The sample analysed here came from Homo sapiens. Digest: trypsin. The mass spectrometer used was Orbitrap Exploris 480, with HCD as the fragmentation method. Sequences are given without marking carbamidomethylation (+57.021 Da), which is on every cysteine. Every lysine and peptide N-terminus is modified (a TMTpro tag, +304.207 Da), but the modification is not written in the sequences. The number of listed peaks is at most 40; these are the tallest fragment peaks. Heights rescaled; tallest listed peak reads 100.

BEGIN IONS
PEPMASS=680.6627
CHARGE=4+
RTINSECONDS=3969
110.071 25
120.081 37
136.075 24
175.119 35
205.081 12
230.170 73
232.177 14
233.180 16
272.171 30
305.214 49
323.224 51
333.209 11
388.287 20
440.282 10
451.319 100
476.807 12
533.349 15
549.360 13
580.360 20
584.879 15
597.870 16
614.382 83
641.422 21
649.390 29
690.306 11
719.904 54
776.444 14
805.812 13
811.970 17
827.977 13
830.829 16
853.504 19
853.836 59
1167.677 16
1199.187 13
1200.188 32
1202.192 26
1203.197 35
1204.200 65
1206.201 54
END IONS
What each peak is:
451.319 → y1
549.360 → y4 2+
584.879 → y5 2+
641.422 → y6 2+
827.977 → y9 2+
476.807 → b3 2+
533.349 → b4 2+
597.870 → b5 2+
719.904 → b7 2+
776.444 → b8 2+
811.970 → b9 2+
305.214 → intact tag
Assignment: SKQLEEDIAAKE(me)K - possible